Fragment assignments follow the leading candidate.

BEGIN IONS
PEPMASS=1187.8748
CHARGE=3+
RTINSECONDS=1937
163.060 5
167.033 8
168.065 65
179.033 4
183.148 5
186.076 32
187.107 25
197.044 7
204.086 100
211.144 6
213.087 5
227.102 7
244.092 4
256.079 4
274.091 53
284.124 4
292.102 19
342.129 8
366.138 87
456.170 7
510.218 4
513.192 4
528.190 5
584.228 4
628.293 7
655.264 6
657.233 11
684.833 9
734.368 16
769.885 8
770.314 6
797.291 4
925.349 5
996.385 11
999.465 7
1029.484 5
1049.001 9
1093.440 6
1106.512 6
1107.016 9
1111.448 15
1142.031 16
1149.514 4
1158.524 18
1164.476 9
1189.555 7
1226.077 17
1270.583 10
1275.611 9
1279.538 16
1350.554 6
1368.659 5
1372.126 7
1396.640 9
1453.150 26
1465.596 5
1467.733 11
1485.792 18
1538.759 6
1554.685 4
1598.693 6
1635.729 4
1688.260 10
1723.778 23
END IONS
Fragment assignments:
187.107  y2
244.092  internal DGA
284.124  internal DAP
342.129  internal PDE
456.170  internal PEGGD
510.218  internal PAPDE
513.192  internal PEGGDG
628.293  b13++
655.264  y8-H2O
684.833  b14++
734.368  b15++
769.885  b16++
996.385  y11-H2O
999.465  b21++
1029.484  b11
1049.001  b22++
1093.440  y12-H2O
1106.512  b23++
1107.016  b23++ 13C
1111.448  y12
1142.031  b24++
1158.524  b12
1164.476  y13-H2O
1226.077  b26++
1279.538  y14
1368.659  b14
1396.640  b29++
1465.596  y16
1467.733  b15
1538.759  b16
1688.260  b36++
1723.778  b37++
Assignment: SGSGPSLKGEEEPLVASEDGAVDAPAPDEPEGGDGAAP [very likely, 90%]
Modified residues: none | Formula: C148H229N39O63 | Theoretical neutral mass: 3560.5914 Da | Share of listed intensity explained: 37% | Precursor neutral mass: 3560.603 Da

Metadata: Protease: trypsin. The spectra were recorded with HCD fragmentation.